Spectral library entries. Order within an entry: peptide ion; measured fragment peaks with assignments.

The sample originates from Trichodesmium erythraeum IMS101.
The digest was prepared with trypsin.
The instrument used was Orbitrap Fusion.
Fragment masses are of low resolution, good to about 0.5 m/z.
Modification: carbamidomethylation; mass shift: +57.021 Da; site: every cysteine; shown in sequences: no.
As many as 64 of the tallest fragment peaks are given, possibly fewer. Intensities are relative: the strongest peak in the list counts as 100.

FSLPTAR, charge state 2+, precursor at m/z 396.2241
{128.80, 22}
{129.15, 20}
{130.22, 11}
{136.17, 15}
{137.16, 9}
{137.66, 10}
{138.11, 8}
{147.03, 16}
{158.09, 19} = y1-17
{171.14, 10}
{173.06, 9}
{174.76, 8}
{175.13, 55} = y1
{177.11, 7}
{180.11, 9}
{183.08, 12}
{187.14, 7}
{197.16, 8}
{199.00, 8}
{207.10, 12} = a2
{215.22, 9}
{217.16, 7} = b2-18
{223.13, 10}
{229.05, 7} = y2-17
{233.19, 22}
{235.11, 11} = b2
{243.13, 9}
{255.08, 8}
{261.12, 11}
{282.10, 7}
{285.08, 7}
{343.09, 7}
{345.10, 11}
{347.17, 20} = y3
{351.12, 12}
{361.18, 14}
{367.32, 7}
{368.20, 10}
{377.14, 7}
{385.25, 23}
{400.21, 8}
{401.20, 9}
{426.19, 11} = y4-18
{427.22, 11}
{428.20, 7}
{441.14, 9}
{442.28, 9}
{444.20, 71} = y4
{445.21, 26}
{456.21, 7}
{468.22, 20}
{468.63, 13}
{474.26, 25}
{547.19, 11}
{557.29, 13} = y5
{559.28, 15}
{560.28, 8}
{581.36, 11}
{587.32, 13}
{588.35, 7}
{627.25, 10}
{644.29, 100} = y6
{644.66, 7}
{645.32, 40}
Assignment confidence: 99%

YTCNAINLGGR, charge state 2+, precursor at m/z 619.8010
{129.17, 7}
{133.10, 20}
{136.07, 57}
{175.13, 14} = y1
{192.11, 41}
{200.05, 7}
{202.06, 7}
{228.11, 10}
{230.09, 10}
{237.16, 35} = a2
{247.00, 9} = b2-18
{258.09, 6}
{265.10, 17} = b2
{272.14, 15} = y3-17
{275.06, 18}
{279.08, 6}
{289.19, 34} = y3
{329.01, 9}
{346.01, 29}
{402.23, 27} = y4
{403.14, 8} = y4 M+1
{407.11, 12} = b3-18
{414.14, 11}
{425.08, 7} = b3
{447.12, 10}
{471.25, 7}
{499.20, 14} = y5-17
{516.25, 100} = y5
{516.74, 7}
{517.27, 18}
{522.17, 8} = b4-17
{526.26, 7}
{527.19, 10}
{528.40, 7}
{531.16, 7}
{565.14, 10}
{573.20, 7}
{610.15, 10} = b5
{629.36, 95} = y6
{630.34, 26} = y6 M+1
{631.27, 7}
{660.24, 7}
{694.84, 7}
{700.38, 67} = y7
{701.23, 19} = y7 M+1
{701.56, 7}
{710.39, 9}
{797.42, 24} = y8-17
{814.35, 99} = y8
{814.87, 7}
{815.43, 31}
{816.47, 8}
{825.41, 9}
{957.40, 17} = y9-17
{958.39, 11} = y9-17 M+1
{974.42, 83} = y9
{974.98, 8}
{975.40, 39}
{976.47, 11}
{1005.36, 6}
{1042.43, 7}
{1075.46, 16} = y10
{1076.39, 9} = y10 M+1
{1086.56, 8}
Assignment confidence: 99%

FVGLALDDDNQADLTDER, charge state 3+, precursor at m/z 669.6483
{136.10, 14}
{157.09, 9} = y1-18
{159.07, 16}
{171.11, 9}
{175.17, 23} = y1
{201.12, 11}
{219.14, 50} = a2
{220.16, 9}
{230.07, 9}
{231.02, 10}
{235.04, 17}
{242.13, 19}
{247.16, 18} = b2
{252.10, 20}
{286.07, 9} = b3-18 or y2-18
{287.12, 10} = y2-17 or b3-17
{304.14, 100} = y2 or b3
{305.19, 12}
{341.16, 14}
{344.13, 10}
{389.22, 22} = a4
{415.17, 28}
{417.14, 11} = b4
{419.18, 18} = y3
{431.18, 9}
{443.15, 11}
{460.12, 20}
{461.13, 12}
{470.19, 10}
{488.23, 12} = b5
{502.29, 13}
{520.19, 44} = y4
{521.21, 10} = y4 M+1
{528.24, 10}
{530.26, 10}
{555.17, 9}
{566.24, 12}
{570.26, 8}
{573.19, 10}
{584.48, 9}
{601.34, 18} = b6
{602.25, 9} = b6 M+1
{603.19, 9}
{633.27, 58} = y5
{634.26, 11} = y5 M+1
{644.37, 11}
{728.09, 10}
{729.37, 16}
{730.36, 16} = y6-18
{731.32, 9}
{748.28, 90} = y6
{749.31, 35} = y6 M+1
{819.37, 94} = y7
{820.33, 30} = y7 M+1
{829.44, 11}
{830.37, 19}
{831.38, 17}
{891.36, 11}
{947.45, 12} = y8
{959.46, 9}
{1062.44, 9}
{1085.54, 13}
{1106.40, 11}
{1177.44, 12}
Assignment confidence: 99%

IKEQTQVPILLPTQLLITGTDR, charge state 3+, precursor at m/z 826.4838
{175.14, 28} = y1
{199.13, 16}
{200.16, 25}
{211.20, 17}
{227.07, 14}
{228.12, 26}
{309.17, 17}
{324.25, 21}
{327.12, 18}
{339.21, 15}
{341.20, 27}
{342.15, 36}
{357.16, 21}
{358.15, 14}
{424.17, 28}
{440.17, 29}
{448.24, 18} = y4
{470.22, 23}
{510.21, 18}
{513.33, 34}
{514.39, 19}
{540.29, 19}
{549.26, 40} = y5
{550.28, 17} = y5 M+1
{553.33, 24}
{568.29, 17}
{626.34, 59}
{627.41, 29}
{662.32, 40} = y6
{667.33, 18}
{676.44, 23}
{709.90, 17}
{722.03, 14}
{771.52, 18}
{775.36, 75} = y7
{776.41, 23} = y7 M+1
{780.31, 16}
{798.43, 57}
{799.42, 50}
{800.48, 22}
{809.37, 20} = b7-18
{810.36, 18}
{845.43, 14}
{888.52, 33} = y8
{889.47, 14} = y8 M+1
{897.53, 42}
{898.48, 24}
{964.45, 14}
{965.47, 19}
{969.03, 17}
{1010.57, 35}
{1011.47, 25}
{1016.58, 23} = y9
{1037.45, 30} = b9
{1117.64, 14} = y10
{1118.43, 14}
{1123.60, 23}
{1124.65, 21}
{1125.68, 15}
{1150.67, 19} = b10
{1214.61, 100} = y11
{1215.64, 54} = y11 M+1
{1216.40, 14}
{1271.56, 27}
Assignment confidence: 99%

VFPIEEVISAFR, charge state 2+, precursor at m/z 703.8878
{136.08, 9}
{171.09, 5}
{175.12, 8} = y1
{183.17, 38}
{187.12, 9}
{211.15, 14}
{215.04, 5}
{219.08, 20} = a2
{247.09, 10} = b2
{262.12, 6}
{322.14, 6} = y2
{325.94, 5}
{340.13, 13}
{358.12, 11}
{373.15, 6}
{393.25, 5} = y3
{465.01, 5}
{469.18, 12}
{471.08, 5}
{480.23, 14} = y4
{481.28, 9}
{530.26, 7}
{540.29, 5}
{549.30, 12}
{551.32, 5}
{552.27, 5}
{554.92, 5}
{568.22, 12} = b5-18
{569.22, 6}
{580.80, 18} = y10^2
{581.24, 8}
{583.05, 7}
{584.22, 5}
{593.30, 33} = y5
{619.79, 6}
{626.18, 5}
{664.27, 9}
{665.31, 6}
{667.29, 5}
{671.40, 5}
{687.35, 6} = a6
{692.38, 26} = y6
{693.40, 8} = y6 M+1
{764.31, 5}
{773.28, 6}
{777.42, 9}
{778.40, 11}
{821.38, 60} = y7
{822.00, 13}
{822.44, 16}
{823.62, 5}
{826.76, 5}
{924.45, 11}
{925.29, 8}
{931.40, 6}
{932.42, 10} = y8-18
{950.41, 100} = y8
{951.46, 39} = y8 M+1
{952.57, 8}
{1038.53, 6}
{1063.51, 36} = y9
{1064.53, 18} = y9 M+1
{1160.58, 40} = y10
{1161.61, 29} = y10 M+1
Assignment confidence: 99%

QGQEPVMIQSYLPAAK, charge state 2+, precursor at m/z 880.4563
{147.12, 8} = y1
{156.99, 9}
{169.09, 30} = b2-17
{186.11, 9} = b2
{187.12, 10}
{197.10, 16}
{218.12, 16} = y2
{240.09, 14}
{241.09, 15}
{258.13, 14}
{280.08, 10}
{281.09, 8}
{297.09, 56} = b3-17
{297.99, 9}
{314.08, 15} = b3
{315.18, 13}
{328.17, 12}
{373.14, 9}
{386.23, 100} = y4
{387.22, 14} = y4 M+1
{408.15, 9}
{409.10, 8}
{425.10, 18} = b4-18
{426.09, 14}
{441.20, 15}
{443.14, 17} = b4
{460.21, 13}
{474.19, 11}
{499.27, 15} = y5
{523.25, 10} = b5-17
{559.18, 10}
{577.28, 9}
{584.60, 8}
{588.31, 9}
{595.25, 13}
{605.16, 11}
{619.44, 8}
{622.27, 15} = b6-17
{623.25, 9}
{641.33, 11}
{672.67, 9}
{686.67, 11}
{731.34, 13} = y7-18
{733.24, 10}
{736.27, 10}
{738.57, 11}
{749.31, 20} = y7
{754.95, 12}
{762.37, 15}
{775.32, 12}
{776.83, 11}
{793.30, 9}
{819.34, 8}
{860.46, 10}
{861.81, 11}
{862.37, 11}
{863.11, 8}
{877.44, 8} = y8
{928.50, 9}
{973.74, 12}
{990.43, 16} = y9
{1121.57, 14} = y10
{1317.71, 27} = y12
{1318.65, 20} = y12 M+1
Assignment confidence: 99%